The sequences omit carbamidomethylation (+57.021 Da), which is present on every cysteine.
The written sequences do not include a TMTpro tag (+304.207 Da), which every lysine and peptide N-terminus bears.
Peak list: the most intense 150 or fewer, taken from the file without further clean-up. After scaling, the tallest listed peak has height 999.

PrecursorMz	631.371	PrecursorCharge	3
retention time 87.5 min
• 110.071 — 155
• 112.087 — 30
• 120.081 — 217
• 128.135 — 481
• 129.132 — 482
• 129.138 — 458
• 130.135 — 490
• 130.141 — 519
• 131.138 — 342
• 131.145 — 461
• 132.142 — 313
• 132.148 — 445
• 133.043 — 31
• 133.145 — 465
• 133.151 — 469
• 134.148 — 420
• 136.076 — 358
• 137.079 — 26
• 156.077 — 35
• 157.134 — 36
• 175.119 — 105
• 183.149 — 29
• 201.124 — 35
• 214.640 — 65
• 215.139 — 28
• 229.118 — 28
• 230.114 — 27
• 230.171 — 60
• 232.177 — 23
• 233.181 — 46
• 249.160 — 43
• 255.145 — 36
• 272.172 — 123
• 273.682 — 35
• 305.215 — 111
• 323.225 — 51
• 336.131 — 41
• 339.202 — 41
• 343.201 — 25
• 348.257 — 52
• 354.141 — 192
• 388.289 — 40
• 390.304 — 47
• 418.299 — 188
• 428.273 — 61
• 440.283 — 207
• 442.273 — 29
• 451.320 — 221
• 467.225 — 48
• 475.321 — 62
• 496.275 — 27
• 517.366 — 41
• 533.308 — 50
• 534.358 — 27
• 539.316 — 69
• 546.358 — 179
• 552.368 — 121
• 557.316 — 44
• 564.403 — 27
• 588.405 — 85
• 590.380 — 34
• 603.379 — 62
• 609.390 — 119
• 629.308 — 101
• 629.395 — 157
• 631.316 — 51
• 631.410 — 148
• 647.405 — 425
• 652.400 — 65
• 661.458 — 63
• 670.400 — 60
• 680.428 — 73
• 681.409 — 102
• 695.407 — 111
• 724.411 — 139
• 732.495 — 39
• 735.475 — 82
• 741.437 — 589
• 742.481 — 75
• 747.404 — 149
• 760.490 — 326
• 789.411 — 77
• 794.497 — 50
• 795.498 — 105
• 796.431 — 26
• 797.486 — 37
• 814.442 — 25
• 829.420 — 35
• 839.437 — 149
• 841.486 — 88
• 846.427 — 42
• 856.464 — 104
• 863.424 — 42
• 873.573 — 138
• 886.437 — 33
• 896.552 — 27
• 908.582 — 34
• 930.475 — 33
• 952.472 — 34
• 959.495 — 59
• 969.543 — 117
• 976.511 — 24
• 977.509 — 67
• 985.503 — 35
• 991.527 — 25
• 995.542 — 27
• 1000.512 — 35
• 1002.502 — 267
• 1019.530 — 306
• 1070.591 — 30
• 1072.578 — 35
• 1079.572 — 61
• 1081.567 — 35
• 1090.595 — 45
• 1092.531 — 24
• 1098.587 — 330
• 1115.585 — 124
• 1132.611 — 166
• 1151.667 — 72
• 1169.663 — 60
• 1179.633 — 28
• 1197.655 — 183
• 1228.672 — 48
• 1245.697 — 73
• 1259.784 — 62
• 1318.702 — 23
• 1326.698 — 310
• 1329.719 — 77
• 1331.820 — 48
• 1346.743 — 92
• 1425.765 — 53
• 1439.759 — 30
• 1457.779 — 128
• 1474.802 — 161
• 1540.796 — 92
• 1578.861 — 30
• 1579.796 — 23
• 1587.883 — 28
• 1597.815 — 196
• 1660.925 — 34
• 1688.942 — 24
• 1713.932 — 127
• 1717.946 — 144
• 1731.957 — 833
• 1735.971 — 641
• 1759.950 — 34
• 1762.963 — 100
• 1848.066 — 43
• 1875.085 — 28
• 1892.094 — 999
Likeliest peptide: IQTLIYDALERPR
Posterior probability: 0.99
Mods: only the fixed ones
Intensity explained: 58%
From protein: Potassium voltage-gated channel subfamily KQT member 3 (Kcnq3, O88944)
Neutral mass: 1891.091 Da
Assignments:
- y1, 175.119
- y2, 272.172
- y3, 428.273
- y3^2+, 214.640
- y4, 557.316
- y5, 670.400
- y6, 741.437
- y7, 856.464
- y8, 1019.530
- y9, 1132.611
- y10, 1245.697
- y11, 1346.743
- y12, 1474.802
- b1, 418.299
- b2, 546.358
- b3, 647.405
- b4, 760.490
- b5, 873.573
- b7, 1151.667
- y2-NH3, 255.145
- y6-NH3, 724.411
- y7-NH3, 839.437
- y8-NH3, 1002.502
- y9-NH3, 1115.585
- y10-NH3, 1228.672
- y11-NH3, 1329.719
- y12-NH3, 1457.779
- b3-H2O, 629.395
- b4-H2O, 742.481
- a1, 390.304
- a4, 732.495
- p, 1892.094
- internal-QTL, 343.201
- immonium R-NH3, 112.087
- immonium Y, 136.076
- intact tag, 305.215
- reporter ion, 128.135
- reporter ion, 129.132
- reporter ion, 129.138
- reporter ion, 130.135
- reporter ion, 130.141
- reporter ion, 131.138
- reporter ion, 131.145
- reporter ion, 132.142
- reporter ion, 132.148
- reporter ion, 133.145
- reporter ion, 133.151
- reporter ion, 134.148
- immonium Y M+1, 137.079
- y3^2+ M+1, 215.139

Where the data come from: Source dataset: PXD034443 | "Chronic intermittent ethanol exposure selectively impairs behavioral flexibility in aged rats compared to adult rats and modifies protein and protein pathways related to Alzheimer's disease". This sample is of Rattus norvegicus origin. The digesting enzyme was trypsin. Mass spectrometer: Q Exactive HF.